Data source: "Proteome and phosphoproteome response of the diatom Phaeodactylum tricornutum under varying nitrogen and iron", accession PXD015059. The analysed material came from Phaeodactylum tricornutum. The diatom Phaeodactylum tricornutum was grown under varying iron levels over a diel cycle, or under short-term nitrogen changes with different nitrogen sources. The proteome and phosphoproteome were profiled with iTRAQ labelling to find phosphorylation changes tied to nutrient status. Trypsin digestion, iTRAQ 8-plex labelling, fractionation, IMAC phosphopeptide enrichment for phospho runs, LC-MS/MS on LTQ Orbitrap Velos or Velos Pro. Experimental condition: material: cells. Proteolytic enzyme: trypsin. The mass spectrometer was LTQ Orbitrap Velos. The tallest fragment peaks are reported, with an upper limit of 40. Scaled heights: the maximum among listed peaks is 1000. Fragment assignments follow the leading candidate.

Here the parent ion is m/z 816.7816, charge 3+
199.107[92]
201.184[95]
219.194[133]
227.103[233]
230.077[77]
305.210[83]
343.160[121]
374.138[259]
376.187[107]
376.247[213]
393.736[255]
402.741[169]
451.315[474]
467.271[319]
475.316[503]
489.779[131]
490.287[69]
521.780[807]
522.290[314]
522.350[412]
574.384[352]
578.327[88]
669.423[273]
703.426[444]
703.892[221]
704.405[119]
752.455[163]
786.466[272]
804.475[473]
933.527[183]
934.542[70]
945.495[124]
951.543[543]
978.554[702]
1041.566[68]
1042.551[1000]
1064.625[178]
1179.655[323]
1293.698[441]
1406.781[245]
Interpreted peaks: internal PE-CO at 199.107; internal PE at 227.103; internal DN at 230.077; intact tag at 305.210; internal LDN at 343.160; internal PEM[Oxidation] at 374.138; internal FLD at 376.187; b1 at 376.247; y1 at 451.315; b2 at 475.316; y6-CH4SO²⁺ at 489.779; y6²⁺ at 521.780; y2 at 522.350; b3 at 574.384; y7²⁺ at 578.327; y3 at 669.423; b4 at 703.426; y4-CH4SO at 752.455; b5-H2O at 786.466; b5 at 804.475; b6-H2O at 933.527; y5 at 945.495; b6 at 951.543; y6-CH4SO at 978.554; y6 at 1042.551; b7 at 1064.625; b8 at 1179.655; b9 at 1293.698; b10 at 1406.781
Peptide candidates:
1. [iTRAQ8plex]-AVVETFLDNLPEM[Oxidation]FAK[iTRAQ8plex], 0.99
Formula: C98[13C]14H178N24[15N]2O32S
Theoretical neutral mass: 2447.3232 Da
Mass error: -0.1 ppm
Intensity explained: 84%
Cleavages seen: 14 of 15
Source protein: Uncharacterized protein (PTTT1_LOCUS7803, A0A8J9S126)
Measured neutral mass: 2447.323 Da
Order taken from the database: E12-M13